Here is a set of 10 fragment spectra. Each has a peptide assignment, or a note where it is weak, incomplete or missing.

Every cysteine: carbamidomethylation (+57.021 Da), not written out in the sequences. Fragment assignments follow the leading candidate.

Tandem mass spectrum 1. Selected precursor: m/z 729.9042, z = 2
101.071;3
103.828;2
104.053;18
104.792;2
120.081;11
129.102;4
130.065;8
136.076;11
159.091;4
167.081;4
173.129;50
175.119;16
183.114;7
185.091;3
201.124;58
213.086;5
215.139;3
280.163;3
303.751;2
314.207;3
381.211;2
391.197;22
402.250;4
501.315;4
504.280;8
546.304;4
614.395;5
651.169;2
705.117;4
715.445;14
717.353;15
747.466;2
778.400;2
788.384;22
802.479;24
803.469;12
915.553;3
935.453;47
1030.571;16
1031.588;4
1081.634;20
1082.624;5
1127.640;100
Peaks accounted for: none made
Ranking: unassigned

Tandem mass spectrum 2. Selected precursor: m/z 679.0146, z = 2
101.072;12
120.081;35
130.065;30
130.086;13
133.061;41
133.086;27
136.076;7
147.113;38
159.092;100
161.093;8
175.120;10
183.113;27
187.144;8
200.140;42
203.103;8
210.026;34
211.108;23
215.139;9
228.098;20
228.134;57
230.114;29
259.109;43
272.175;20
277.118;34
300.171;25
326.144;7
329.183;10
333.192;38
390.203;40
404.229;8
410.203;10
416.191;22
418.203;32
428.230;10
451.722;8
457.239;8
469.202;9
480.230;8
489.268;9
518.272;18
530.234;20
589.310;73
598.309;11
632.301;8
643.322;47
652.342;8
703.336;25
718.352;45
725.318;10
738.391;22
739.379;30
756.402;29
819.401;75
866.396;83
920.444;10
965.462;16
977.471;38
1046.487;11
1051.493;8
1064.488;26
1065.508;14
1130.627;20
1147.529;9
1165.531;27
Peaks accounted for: none made
Ranking: unknown

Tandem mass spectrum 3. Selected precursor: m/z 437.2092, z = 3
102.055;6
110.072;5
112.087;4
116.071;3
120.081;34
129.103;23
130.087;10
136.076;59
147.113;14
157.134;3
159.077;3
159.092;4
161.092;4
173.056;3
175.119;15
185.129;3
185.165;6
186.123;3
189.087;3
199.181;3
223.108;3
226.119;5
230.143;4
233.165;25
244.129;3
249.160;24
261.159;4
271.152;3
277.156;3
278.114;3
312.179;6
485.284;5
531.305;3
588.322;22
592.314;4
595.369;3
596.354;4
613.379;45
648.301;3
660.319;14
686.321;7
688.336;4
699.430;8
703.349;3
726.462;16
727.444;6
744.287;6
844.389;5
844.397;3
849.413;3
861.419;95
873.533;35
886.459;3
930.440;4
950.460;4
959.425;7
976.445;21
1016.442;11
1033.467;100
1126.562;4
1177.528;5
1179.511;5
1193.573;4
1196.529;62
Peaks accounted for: 102.055: imm(E), 110.072: imm(H), 120.081: imm(F), 129.103: y1-H2O, 130.087: y1-NH3, 136.076: imm(Y), 147.113: y1, 244.129: y2-NH3, 261.159: y2, 959.425: y9-NH3, 976.445: y9
Ranking:
1. GLYHFAESGSNK [0.25]

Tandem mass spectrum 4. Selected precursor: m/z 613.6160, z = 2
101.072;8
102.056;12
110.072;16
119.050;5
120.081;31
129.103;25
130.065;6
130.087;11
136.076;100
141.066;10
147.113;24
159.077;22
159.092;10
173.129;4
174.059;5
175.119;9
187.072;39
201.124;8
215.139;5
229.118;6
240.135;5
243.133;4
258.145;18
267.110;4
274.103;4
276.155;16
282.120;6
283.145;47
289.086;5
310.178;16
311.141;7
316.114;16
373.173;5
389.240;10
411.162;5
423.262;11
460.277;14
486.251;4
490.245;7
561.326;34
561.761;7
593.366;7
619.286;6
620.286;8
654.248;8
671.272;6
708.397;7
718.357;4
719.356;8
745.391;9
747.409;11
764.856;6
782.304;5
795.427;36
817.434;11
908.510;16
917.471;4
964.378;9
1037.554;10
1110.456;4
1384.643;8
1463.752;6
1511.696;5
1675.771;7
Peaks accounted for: none made
Ranking: none found

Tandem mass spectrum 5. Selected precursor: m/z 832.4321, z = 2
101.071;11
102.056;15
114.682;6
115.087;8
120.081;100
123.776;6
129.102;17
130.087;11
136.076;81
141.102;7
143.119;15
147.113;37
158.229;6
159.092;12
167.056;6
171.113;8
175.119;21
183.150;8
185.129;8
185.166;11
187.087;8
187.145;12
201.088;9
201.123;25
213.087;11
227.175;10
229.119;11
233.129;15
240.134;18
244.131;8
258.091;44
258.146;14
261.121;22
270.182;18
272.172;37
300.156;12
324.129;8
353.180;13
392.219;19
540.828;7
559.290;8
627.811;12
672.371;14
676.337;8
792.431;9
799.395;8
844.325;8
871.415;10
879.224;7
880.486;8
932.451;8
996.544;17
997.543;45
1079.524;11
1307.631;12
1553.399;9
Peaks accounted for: none made
Ranking: unidentified

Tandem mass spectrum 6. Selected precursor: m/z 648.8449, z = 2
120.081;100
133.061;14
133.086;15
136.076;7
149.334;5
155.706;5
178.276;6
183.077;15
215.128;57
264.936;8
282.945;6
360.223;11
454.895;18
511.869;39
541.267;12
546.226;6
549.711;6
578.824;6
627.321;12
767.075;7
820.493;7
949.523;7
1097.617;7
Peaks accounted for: 120.081: imm(F), 183.077: b2-H2O, 360.223: y4, 546.226: b5-H2O, 820.493: y8, 949.523: y9
Ranking:
1. [Acetyl]-SAFESFLLAAAK [0.80]

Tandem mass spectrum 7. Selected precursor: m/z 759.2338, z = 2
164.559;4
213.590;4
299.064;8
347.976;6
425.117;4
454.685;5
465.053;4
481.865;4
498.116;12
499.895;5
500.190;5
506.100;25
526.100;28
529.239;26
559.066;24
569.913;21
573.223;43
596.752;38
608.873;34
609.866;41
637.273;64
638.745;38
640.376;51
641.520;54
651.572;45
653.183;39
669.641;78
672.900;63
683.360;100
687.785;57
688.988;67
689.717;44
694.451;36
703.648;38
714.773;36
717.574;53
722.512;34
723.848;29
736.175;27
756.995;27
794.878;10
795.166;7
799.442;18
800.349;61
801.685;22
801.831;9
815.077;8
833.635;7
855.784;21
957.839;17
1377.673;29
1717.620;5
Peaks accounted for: none made
Ranking: unidentified

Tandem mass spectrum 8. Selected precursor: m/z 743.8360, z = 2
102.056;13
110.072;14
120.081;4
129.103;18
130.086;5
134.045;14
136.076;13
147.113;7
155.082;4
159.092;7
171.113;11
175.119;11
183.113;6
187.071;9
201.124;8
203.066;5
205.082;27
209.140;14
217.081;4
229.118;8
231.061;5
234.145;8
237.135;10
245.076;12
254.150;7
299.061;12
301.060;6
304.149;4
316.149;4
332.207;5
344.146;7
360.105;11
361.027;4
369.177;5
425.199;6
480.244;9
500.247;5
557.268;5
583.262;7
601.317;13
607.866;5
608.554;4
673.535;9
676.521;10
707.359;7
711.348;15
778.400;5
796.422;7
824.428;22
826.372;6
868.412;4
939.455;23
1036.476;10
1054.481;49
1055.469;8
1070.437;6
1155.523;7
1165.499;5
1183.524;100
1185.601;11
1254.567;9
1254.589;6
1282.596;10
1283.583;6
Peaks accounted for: none made
Ranking: unknown

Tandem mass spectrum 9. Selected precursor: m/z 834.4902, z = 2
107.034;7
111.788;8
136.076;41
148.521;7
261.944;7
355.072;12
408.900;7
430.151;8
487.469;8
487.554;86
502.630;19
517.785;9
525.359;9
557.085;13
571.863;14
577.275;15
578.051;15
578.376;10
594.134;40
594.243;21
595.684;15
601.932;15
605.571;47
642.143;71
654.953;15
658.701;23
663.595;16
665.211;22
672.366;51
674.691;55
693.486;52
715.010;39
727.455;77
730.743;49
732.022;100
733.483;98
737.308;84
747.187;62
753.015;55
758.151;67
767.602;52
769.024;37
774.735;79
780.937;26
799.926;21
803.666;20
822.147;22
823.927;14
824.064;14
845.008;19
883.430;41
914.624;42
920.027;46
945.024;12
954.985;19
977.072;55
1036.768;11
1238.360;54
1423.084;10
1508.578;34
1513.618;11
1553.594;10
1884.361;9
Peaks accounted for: 727.455: b7
Ranking:
1. LVTVRGTVVRMSPPR [0.60]

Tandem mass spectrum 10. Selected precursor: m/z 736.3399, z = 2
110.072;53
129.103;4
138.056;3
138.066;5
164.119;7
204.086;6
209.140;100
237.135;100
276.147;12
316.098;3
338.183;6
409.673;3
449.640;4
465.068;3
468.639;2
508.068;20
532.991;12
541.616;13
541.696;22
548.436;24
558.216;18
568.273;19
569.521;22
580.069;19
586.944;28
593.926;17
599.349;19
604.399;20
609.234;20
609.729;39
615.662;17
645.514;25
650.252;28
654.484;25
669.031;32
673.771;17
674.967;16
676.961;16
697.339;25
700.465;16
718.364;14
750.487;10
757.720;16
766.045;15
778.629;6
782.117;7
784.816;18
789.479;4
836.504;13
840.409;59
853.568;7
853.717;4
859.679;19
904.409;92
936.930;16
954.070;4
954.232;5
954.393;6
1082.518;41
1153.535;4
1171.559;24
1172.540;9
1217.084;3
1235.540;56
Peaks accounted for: 110.072: imm(H), 129.103: y1-H2O, 209.140: a2, 237.135: b2, 338.183: b3, 568.273: b5, 840.409: y8-CH4SO, 904.409: y8, 1235.540: y11
Ranking:
1. HVTTEPPTGM[Oxidation]EEK [0.90]

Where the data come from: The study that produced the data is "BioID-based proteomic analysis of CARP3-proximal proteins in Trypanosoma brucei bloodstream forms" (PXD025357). The sample derives from Trypanosoma brucei. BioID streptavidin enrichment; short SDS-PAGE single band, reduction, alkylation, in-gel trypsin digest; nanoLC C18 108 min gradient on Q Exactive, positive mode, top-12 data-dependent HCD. The proteins underwent trypsin digestion. The instrument was Q Exactive. Where isotope peaks gave a fragment's charge, it was converted to its singly charged m/z.